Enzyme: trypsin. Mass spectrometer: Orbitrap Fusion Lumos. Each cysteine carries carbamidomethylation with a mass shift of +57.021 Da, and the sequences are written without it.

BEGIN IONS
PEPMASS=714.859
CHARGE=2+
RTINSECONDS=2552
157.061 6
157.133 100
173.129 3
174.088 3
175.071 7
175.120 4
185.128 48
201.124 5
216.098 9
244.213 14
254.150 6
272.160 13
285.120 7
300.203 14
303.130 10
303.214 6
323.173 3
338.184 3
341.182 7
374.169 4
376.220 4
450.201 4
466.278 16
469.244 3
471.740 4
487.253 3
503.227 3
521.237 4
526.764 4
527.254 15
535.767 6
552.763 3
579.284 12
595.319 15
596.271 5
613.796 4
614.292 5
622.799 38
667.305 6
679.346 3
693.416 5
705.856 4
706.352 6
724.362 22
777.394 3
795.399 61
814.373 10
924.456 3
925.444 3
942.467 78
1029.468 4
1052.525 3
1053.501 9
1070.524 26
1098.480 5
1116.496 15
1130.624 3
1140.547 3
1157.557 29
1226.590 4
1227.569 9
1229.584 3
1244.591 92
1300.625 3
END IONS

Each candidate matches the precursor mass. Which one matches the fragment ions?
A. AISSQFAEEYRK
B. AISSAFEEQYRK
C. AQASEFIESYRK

A.

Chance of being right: 99%
Interpreted peaks:
ion	m/z
internal SS-H2O	157.061
a2+	157.133
internal IS-CO	173.129
internal SS	175.071
b2+	185.128
internal IS	201.124
internal SQ	216.098
b3-H2O+	254.150
b3+	272.160
internal SSQ-H2O	285.120
internal SSQ	303.130
y2+	303.214
b4-H2O+	341.182
internal SSQF	450.201
y3+	466.278
b5-H2O+	469.244
y7++	471.740
b5+	487.253
y8-H2O++	526.764
y8-NH3++	527.254
y8++	535.767
y9++	579.284
y4+	595.319
y10-H2O++	613.796
y10-H2O++ iso1	614.292
y10++	622.799
y11++	679.346
p-H2O++	705.856
p-NH3++	706.352
y5+	724.362
y6-H2O+	777.394
y6+	795.399
y7-H2O+	924.456
y7-NH3+	925.444
y7+	942.467
y8-H2O+	1052.525
y8-NH3+	1053.501
y8+	1070.524
y9+	1157.557
y10-H2O+	1226.590
y10-NH3+	1227.569
y10+	1244.591